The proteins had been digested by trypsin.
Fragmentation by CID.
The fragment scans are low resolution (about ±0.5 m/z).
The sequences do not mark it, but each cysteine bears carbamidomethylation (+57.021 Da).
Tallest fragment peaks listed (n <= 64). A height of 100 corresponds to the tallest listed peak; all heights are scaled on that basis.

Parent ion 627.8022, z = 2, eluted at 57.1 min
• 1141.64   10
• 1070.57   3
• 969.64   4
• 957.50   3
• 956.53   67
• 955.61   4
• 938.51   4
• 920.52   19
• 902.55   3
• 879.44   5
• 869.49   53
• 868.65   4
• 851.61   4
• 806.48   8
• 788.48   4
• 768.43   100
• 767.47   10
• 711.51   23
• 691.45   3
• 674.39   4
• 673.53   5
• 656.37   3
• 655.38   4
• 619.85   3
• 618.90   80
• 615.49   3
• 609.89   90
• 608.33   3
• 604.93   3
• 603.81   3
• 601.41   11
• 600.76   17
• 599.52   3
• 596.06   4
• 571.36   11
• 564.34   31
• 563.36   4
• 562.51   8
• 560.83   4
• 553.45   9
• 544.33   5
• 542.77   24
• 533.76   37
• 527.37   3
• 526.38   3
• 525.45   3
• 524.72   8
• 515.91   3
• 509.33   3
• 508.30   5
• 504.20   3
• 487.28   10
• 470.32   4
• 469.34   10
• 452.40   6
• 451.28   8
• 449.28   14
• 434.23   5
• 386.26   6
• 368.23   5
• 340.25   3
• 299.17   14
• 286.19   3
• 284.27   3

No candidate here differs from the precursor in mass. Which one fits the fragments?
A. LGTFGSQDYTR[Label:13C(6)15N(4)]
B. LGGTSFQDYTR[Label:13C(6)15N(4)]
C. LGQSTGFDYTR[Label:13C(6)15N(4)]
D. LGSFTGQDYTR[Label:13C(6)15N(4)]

The peptide is LGQSTGFDYTR[Label:13C(6)15N(4)] (C).

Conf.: near certain, 99%
What each peak is: y(2) (286.19), y(3) (449.28), y(4) (564.34), y(5) (711.51), y(6) (768.43), y(7) (869.49), y(8) (956.53), y(9)(2+) (542.77), y(10) (1141.64), y(10)(2+) (571.36), b(3) (299.17), b(4) (386.26), b(5) (487.28), b(6) (544.33), b(7) (691.45), b(8) (806.48), b(9) (969.64), b(10) (1070.57), y(8)-H2O (938.51), b(4)-H2O (368.23), b(5)-H2O (469.34), b(6)-NH3 (527.37), b(8)-H2O (788.48), parent-H2O(2+) (618.90), y(8) isotope (957.50)